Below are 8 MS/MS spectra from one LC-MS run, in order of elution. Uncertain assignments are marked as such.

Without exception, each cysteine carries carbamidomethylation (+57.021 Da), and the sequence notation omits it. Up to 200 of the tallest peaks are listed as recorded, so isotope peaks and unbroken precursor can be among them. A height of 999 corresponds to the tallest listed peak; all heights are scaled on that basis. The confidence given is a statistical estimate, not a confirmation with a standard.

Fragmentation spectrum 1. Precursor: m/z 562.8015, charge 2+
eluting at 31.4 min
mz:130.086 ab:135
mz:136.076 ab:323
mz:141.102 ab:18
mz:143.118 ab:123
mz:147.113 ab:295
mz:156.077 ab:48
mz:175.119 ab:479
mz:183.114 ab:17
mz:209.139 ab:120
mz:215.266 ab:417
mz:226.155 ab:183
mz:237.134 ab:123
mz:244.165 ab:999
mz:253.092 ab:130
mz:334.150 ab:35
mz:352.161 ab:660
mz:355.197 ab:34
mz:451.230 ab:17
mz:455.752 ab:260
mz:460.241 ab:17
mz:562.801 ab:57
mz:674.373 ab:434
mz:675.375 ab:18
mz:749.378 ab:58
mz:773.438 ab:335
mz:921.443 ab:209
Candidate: VN[Deamidated]HVTLSQ[Deamidated]PK
P(correct): 98%
Modified residues: deamidation on N2 and deamidation on Q8; Elemental formula: C49H81N13O17; Calculated monoisotopic mass: 1123.5873 Da; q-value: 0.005; Neutral mass: 1123.588 Da
Ions assigned:
147.113,y1
244.165,y2
460.241,y4
674.373,y6
773.438,y7
455.752,y8++
352.161,b3
451.230,b4
130.086,y1-NH3
226.155,y2-H2O
355.197,y3-H2O
334.150,b3-H2O
562.801,prec++
209.139,internal HV-CO
237.134,internal HV
253.092,internal N[Deamidated]H
675.375,y6 iso1

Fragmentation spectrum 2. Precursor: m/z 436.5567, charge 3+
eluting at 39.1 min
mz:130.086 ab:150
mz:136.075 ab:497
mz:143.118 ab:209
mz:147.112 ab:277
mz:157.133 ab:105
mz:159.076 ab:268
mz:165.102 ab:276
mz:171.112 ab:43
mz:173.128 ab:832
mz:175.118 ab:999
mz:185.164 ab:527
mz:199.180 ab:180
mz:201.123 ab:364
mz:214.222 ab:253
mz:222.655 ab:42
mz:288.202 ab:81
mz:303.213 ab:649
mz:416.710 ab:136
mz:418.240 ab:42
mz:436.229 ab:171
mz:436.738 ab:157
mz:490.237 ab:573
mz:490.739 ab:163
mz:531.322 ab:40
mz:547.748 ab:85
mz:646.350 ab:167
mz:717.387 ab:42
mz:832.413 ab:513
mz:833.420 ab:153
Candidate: FQSLN[Deamidated]ADIN[Deamidated]KR
P(correct): 99%
Modified residues: deamidation on N5 and deamidation on N9; Elemental formula: C56H90N16O20; Calculated monoisotopic mass: 1306.6517 Da; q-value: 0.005; Neutral mass: 1306.648 Da
Ions assigned:
175.118,y1
303.213,y2
418.240,y3
531.322,y4
646.350,y5
717.387,y6
832.413,y7
416.710,y7++
833.420,y7 iso1

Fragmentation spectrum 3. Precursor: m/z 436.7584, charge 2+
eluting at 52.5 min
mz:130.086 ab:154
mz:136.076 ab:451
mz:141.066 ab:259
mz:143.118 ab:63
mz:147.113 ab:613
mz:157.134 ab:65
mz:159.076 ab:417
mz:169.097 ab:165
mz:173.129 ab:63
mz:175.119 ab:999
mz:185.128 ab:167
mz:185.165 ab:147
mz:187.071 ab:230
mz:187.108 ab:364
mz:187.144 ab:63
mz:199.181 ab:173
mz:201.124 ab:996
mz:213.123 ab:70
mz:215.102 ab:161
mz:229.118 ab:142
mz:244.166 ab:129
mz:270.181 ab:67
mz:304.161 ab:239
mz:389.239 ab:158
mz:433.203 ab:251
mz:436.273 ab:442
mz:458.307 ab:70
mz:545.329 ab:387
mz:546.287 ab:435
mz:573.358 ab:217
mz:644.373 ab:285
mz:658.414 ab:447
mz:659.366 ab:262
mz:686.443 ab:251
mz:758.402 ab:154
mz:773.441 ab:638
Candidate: VDLGVLQ[Deamidated]K
P(correct): 98%
Modified residues: deamidation on Q7; Elemental formula: C39H69N9O13; Calculated monoisotopic mass: 871.5015 Da; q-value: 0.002; Neutral mass: 871.502 Da
Ions assigned:
147.113,y1
389.239,y3
545.329,y5
658.414,y6
773.441,y7
215.102,b2
130.086,y1-NH3
187.108,a2
270.181,internal LGV

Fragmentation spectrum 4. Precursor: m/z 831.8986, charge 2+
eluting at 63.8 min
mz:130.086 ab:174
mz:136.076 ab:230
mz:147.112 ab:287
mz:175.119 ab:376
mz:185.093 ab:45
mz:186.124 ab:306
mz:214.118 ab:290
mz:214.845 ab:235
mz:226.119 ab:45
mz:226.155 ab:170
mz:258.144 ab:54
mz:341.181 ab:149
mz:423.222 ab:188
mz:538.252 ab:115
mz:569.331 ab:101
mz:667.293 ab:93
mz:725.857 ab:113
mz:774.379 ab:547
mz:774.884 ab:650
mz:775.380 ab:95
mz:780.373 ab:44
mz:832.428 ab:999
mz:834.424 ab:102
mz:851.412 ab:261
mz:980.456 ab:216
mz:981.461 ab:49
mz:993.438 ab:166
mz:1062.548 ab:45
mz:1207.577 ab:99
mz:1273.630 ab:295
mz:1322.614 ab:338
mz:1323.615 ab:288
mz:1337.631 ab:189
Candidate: DPKN[Deamidated]NLEALEDFEK
P(correct): 95%
Modified residues: deamidation on N4; Elemental formula: C72H111N17O28; Calculated monoisotopic mass: 1661.7784 Da; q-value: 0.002; Neutral mass: 1661.783 Da
Ions assigned:
147.112,y1
423.222,y3
538.252,y4
667.293,y5
780.373,y6
851.412,y7
980.456,y8
1207.577,y10
1322.614,y11
725.857,y12++
774.379,y13++
341.181,b3
130.086,y1-NH3
258.144,y2-H2O
185.093,a2
226.155,internal PK
774.884,y13++ iso1
775.380,y13++ iso2
981.461,y8 iso1
1323.615,y11 iso1

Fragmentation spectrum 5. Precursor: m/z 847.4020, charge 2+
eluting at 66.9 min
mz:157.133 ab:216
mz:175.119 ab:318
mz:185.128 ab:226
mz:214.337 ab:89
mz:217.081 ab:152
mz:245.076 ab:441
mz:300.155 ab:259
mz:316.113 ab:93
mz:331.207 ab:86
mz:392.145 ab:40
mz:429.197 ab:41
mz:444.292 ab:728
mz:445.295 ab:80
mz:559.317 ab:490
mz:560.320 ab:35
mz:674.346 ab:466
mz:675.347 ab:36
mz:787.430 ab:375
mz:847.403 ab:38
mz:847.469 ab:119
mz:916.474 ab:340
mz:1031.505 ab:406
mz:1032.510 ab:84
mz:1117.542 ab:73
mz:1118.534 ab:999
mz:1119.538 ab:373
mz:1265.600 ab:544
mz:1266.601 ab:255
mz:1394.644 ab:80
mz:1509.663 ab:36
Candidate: ALN[Deamidated]EM[Oxidation]WKCQ[Deamidated]NLLR
P(correct): 25%
Competing matches: ALN[Deamidated]EM[Oxidation]WKCQN[Deamidated]LLR (15%); ALN[Deamidated]EMW[Oxidation]KCQ[Deamidated]NLLR (5%)
Too few site-determining ions to place the modification firmly.
Neutral mass: 1692.789 Da
Ions assigned, taking the likeliest candidate:
175.119,y1
1265.600,y9
1394.644,y10
185.128,b2
300.155,b3
429.197,b4
157.133,a2
847.403,prec++
1266.601,y9 iso1

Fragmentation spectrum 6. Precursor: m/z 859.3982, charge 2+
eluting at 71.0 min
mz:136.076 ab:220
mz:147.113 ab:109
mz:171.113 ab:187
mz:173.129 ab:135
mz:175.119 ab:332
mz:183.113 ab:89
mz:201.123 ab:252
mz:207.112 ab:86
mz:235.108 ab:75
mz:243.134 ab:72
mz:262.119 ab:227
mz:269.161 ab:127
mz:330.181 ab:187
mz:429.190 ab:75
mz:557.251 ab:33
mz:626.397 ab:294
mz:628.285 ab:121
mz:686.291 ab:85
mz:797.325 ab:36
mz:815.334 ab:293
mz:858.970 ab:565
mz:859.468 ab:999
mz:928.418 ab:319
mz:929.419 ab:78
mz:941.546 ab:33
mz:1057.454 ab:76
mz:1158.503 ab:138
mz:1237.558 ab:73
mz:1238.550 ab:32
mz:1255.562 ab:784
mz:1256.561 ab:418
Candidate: LSFNPTQ[Deamidated]LEEQCHI as its M+1 isotope
P(correct): 85%
Competing matches: LSFN[Deamidated]PTQ[Deamidated]LEEQCHI (5%)
A deamidated peptide is hard to tell from a heavier isotope of the unmodified one.
Modified residues: deamidation on Q7; Elemental formula: C74H113N19O26S; Calculated monoisotopic mass: 1715.7825 Da; Neutral mass: 1716.782 Da (M+1 peak)
Ions assigned, taking the likeliest candidate:
269.161,y2
429.190,y3
557.251,y4
686.291,y5
815.334,y6
928.418,y7
1057.454,y8
1158.503,y9
1255.562,y10
628.285,y10++
201.123,b2
797.325,y6-H2O
1237.558,y10-H2O
183.113,b2-H2O
330.181,b3-H2O
173.129,a2
207.112,internal SF-CO
235.108,internal SF
243.134,internal Q[Deamidated]L
262.119,internal FN
929.419,y7 iso1
1256.561,y10 iso1

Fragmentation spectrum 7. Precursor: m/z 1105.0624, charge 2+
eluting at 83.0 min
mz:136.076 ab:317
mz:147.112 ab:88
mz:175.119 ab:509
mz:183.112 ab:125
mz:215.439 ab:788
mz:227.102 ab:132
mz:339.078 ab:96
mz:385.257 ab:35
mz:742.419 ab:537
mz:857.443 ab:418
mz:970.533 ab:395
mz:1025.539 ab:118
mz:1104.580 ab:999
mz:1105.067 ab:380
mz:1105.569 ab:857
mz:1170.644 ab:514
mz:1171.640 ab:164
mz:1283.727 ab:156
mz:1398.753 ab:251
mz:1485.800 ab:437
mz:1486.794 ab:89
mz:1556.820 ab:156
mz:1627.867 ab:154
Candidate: YSLAM[Oxidation]AASDISLLDAQSAPLR
P(correct): 99%
Modified residues: oxidation on M5; Elemental formula: C95H157N25O33S; Calculated monoisotopic mass: 2208.1096 Da; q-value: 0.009; Neutral mass: 2208.110 Da
Ions assigned:
175.119,y1
385.257,y3
742.419,y7
857.443,y8
970.533,y9
1170.644,y11
1283.727,y12
1398.753,y13
1485.800,y14
1556.820,y15
1627.867,y16
1105.067,prec++
136.076,Y immonium
1105.569,prec++ iso1
1171.640,y11 iso1
1486.794,y14 iso1

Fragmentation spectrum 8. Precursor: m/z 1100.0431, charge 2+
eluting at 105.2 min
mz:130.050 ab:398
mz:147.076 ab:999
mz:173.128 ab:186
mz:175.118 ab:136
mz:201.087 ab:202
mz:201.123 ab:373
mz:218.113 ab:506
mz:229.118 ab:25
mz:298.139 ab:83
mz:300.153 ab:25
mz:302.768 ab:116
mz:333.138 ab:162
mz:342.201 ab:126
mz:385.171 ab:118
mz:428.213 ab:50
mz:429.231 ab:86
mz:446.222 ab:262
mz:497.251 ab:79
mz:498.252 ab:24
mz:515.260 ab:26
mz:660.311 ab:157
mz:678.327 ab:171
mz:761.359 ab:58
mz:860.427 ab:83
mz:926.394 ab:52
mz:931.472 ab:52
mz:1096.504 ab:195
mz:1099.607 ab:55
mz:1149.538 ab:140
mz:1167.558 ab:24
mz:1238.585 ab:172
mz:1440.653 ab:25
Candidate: VAGTWYSLAM[Oxidation]AASDISLLDAQ
P(correct): 99%
Modified residues: oxidation on M10; Elemental formula: C97H151N23O33S; Calculated monoisotopic mass: 2198.0565 Da; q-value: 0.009; Neutral mass: 2198.072 Da
Ions assigned:
147.076,y1
218.113,y2
333.138,y3
446.222,y4
515.260,b5
678.327,b6
1096.504,b10
1167.558,b11
1238.585,b12
1440.653,b14
130.050,y1-NH3
201.087,y2-NH3
428.213,y4-H2O
497.251,b5-H2O
660.311,b6-H2O
860.427,b8-H2O
931.472,b9-H2O
1149.538,b11-H2O
173.128,internal SL-CO
201.123,internal SL
229.118,internal DI
300.153,internal LDA
342.201,internal LLD
429.231,internal DISL
498.252,b5-H2O iso1

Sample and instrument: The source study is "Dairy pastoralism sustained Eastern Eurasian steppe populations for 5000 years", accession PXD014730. Origin (species): Homo sapiens. Proteins were subjected to digestion with trypsin. MS used: Q Exactive.